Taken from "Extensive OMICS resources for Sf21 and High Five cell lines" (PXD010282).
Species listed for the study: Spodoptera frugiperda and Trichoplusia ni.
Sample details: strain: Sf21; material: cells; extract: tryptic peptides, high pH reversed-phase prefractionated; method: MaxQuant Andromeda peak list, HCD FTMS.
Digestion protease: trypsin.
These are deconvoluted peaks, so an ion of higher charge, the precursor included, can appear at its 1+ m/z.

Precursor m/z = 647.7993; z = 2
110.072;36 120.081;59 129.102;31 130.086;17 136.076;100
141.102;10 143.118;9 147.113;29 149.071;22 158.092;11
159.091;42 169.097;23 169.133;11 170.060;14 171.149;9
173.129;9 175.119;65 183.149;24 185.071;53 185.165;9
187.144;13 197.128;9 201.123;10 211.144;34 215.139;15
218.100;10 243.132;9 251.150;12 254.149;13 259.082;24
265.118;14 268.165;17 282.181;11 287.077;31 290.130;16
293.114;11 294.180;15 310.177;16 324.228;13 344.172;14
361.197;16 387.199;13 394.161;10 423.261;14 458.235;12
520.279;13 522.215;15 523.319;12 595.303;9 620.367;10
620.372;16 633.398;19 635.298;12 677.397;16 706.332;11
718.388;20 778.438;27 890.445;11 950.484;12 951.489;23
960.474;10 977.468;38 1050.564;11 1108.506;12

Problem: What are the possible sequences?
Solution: WMSGDFLAPDR - confident, 99%

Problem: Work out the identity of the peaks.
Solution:
ion	m/z
imm F	120.08
y(1)-NH3	158.09
imm W	159.09
y(1)	175.12
int. LAP	282.18
a(2)	290.13
y(3)	387.20
y(4)	458.24
y(6)	718.39
y(9)	977.47
y(10)	1108.51

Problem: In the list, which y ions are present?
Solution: y1, y3, y4, y6, y9 and y10.

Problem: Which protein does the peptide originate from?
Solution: WD repeat-containing protein 7 isoform X1 (LOC118279672, A0A9R0E4A9, Spodoptera frugiperda), residues 257 to 267 (not unique: other genes encoding it, 4).

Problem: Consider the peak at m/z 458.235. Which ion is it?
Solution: mz=458.235; ion=y(4); description=the last 4 residues (APDR), charge 1+

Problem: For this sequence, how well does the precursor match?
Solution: m/z (calc) = 647.7979; error = +2.2 ppm.